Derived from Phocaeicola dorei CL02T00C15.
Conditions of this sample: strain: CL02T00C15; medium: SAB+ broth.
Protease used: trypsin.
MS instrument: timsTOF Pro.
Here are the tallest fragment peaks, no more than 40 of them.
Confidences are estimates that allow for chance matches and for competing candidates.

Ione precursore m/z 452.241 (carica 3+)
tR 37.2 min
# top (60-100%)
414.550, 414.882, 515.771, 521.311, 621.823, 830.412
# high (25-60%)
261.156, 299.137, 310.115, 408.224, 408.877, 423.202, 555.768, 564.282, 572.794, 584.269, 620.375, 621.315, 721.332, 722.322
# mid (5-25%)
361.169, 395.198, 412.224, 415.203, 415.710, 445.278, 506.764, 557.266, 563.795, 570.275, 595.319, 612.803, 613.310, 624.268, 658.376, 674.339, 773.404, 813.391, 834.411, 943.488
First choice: LPNSLGDHIFNK
Confidence in the match: 99%
Molecular formula: C61H95N17O18 | Intensity explained: 72% | Cleavages seen: 10 of 11 | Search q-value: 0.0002 | Order not fixed by the main ion series: N11-K12
Annotation:
- y2, 261.156
- y3, 408.224
- y4, 521.311
- y5, 658.376
- y6, 773.404
- y7, 830.412
- y7++, 415.710
- y8, 943.488
- y9++, 515.771
- y10++, 572.794
- y11++, 621.315
- y11+++, 414.550
- b4, 412.224
- b8, 834.411
- y7-NH3, 813.391
- y9-H2O++, 506.764
- y10-H2O++, 563.795
- y10-NH3++, 564.282
- y11-NH3++, 612.803
- b4-NH3, 395.198
- internal PNS, 299.137
- internal GDH, 310.115
- internal LGDH, 423.202
- internal PNSLGD, 584.269
- y11+++ isotope, 414.882
- y11-NH3++ isotope, 613.310